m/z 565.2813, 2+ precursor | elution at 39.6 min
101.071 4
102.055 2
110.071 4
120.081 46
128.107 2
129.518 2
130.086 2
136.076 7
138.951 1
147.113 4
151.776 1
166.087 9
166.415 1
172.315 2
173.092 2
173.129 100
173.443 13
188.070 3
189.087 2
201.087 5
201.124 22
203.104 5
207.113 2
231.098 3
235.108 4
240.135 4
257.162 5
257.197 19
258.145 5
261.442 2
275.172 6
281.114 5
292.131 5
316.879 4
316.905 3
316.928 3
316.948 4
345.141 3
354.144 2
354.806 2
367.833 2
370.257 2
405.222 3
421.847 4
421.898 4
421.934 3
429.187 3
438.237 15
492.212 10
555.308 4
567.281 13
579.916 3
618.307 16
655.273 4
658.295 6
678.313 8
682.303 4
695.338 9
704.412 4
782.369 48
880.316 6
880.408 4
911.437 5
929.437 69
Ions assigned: y1 at 147.113, y2 at 275.172, y3 at 438.237, y4 at 567.281, y5 at 695.338, y6 at 782.369, y7 at 929.437, b2 at 201.124, y1-NH3 at 130.086, y2-H2O at 257.162, y2-NH3 at 258.145, y5-NH3 at 678.313, y7-H2O at 911.437, a2 at 173.129, int. FS-CO at 207.113, int. FS at 235.108, int. YQ at 292.131, int. SQE at 345.141, int. FSQE at 492.212, imm Q at 101.071, imm E at 102.055, imm F at 120.081, imm Y at 136.076
Top candidate: SIFSQEYQK, probability 99%
Modifications: none
Elemental formula: C51H76N12O17
Calculated mass: 1128.5451 Da
Precursor mass error: +2.6 ppm
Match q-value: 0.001
Residues the ladder does not order: S1-I2

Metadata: organism=Homo sapiens. Cryomilled cells lysed in IGEPAL buffer; HLA-I complexes captured with W6/32 antibody, eluted with 10% acetic acid, RP-HPLC fractionated into 48 fractions concatenated to 10; nanoLC C18 Orbitrap Fusion DDA, HCD, no enzyme. Protease treatment was omitted before the peptides were measured. The measurements were made on Orbitrap Fusion.